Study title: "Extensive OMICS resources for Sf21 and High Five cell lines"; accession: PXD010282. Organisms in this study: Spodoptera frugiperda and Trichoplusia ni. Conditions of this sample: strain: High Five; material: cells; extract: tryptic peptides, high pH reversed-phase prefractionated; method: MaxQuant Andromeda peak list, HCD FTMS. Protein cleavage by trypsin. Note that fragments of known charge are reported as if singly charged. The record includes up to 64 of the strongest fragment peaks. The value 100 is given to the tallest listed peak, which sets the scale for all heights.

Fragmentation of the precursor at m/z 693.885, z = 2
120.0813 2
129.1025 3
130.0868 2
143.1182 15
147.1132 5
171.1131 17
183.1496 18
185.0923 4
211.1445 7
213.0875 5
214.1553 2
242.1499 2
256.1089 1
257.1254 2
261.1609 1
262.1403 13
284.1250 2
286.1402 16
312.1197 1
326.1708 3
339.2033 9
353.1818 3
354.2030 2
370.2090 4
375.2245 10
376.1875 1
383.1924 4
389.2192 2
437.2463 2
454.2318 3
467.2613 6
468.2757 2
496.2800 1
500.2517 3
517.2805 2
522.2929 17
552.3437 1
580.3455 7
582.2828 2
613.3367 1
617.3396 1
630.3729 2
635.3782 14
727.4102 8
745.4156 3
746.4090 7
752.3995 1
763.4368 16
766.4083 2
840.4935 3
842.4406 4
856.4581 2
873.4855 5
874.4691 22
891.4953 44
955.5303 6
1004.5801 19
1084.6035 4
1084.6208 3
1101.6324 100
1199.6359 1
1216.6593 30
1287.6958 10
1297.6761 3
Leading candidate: VADPIQQLFLDK
Probability correct: 0.99
Intensity explained: 91%
Bond coverage: 11 of 11
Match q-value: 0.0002
Protein match: ATP synthase-coupling factor 6, mitochondrial-like (LOC113506716, A0A7E5WWW9)
Taxon: Trichoplusia ni
Residues the ladder does not order: none
What each peak is: 1101.63 = y(9) | 891.50 = y(7) | 1216.66 = y(10) | 874.47 = y(7)-NH3 | 1004.58 = y(8) | 183.15 = int. PI-CO | 171.11 = b(2) | 522.29 = y(4) | 763.44 = y(6) | 286.14 = b(3) | 143.12 = a(2) | 635.38 = y(5) | 262.14 = y(2) | 1287.70 = y(11) | 375.22 = y(3) | 339.20 = int. PIQ | 727.41 = int. PIQQLF | 746.41 = y(6)-NH3 | 580.35 = int. PIQQL | 211.14 = int. PI | 467.26 = int. PIQQ | 147.11 = y(1) | 213.09 = int. DP | 873.49 = y(7)-H2O | 370.21 = int. IQQ | 383.19 = b(4) | 1084.60 = y(9)-NH3 | 185.09 = int. DP-CO | 454.23 = int. DPIQ | 326.17 = int. DPI | 129.10 = y(1)-H2O | 257.13 = int. QQ | 242.15 = int. IQ | 389.22 = int. QLF | 130.09 = y(1)-NH3 | 120.08 = Imm-F | 437.25 = y(7)-H2O++ | 517.28 = int. QQLF | 214.16 = int. IQ-CO | 284.13 = int. ADP | 261.16 = int. LF | 376.19 = int. FLD | 496.28 = b(5) | 1199.64 = y(10)-NH3 | 752.40 = b(7)